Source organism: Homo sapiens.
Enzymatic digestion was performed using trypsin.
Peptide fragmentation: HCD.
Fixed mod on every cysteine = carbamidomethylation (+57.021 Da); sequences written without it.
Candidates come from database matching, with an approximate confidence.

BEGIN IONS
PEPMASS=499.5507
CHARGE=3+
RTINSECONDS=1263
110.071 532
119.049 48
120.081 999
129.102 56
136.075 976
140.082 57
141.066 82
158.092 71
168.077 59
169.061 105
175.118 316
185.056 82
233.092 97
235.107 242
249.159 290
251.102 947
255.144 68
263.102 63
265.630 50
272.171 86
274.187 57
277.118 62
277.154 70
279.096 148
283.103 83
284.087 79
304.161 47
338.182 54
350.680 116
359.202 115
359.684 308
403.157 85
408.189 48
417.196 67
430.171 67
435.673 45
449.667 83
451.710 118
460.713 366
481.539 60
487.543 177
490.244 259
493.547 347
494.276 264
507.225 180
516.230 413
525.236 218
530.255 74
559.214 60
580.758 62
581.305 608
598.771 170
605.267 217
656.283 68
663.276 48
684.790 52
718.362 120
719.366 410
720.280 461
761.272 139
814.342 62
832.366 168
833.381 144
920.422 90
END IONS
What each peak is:
mz,ion
110.071,immonium H
120.081,immonium F
136.075,immonium Y
158.092,a2
168.077,b2-H2O
169.061,b2-NH3
175.118,y1
235.107,internal DF-CO
263.102,internal DF
274.187,y2
277.118,internal FE
283.103,b3-H2O
284.087,b3-NH3
350.680,y6-H2O 2+
359.684,y6 2+
408.189,y7-H2O 2+
417.196,y7 2+
430.171,b4-H2O
449.667,b8-H2O 2+
451.710,y8-H2O 2+
460.713,y8 2+
493.547,prec-H2O 3+
494.276,y4
516.230,y9-H2O 2+
525.236,y9 2+
559.214,b5-H2O
581.305,y5
598.771,y10 2+
656.283,y11 2+
684.790,y12 2+
718.362,y6
761.272,b7-H2O
833.381,y7
920.422,y8
Possible identities: {"QGDFESDHSGYVR": "99%"}
Mass error: -1.7 ppm
Intensity explained: 62%
Bonds covered: 11 of 12
Measured neutral mass: 1495.630 Da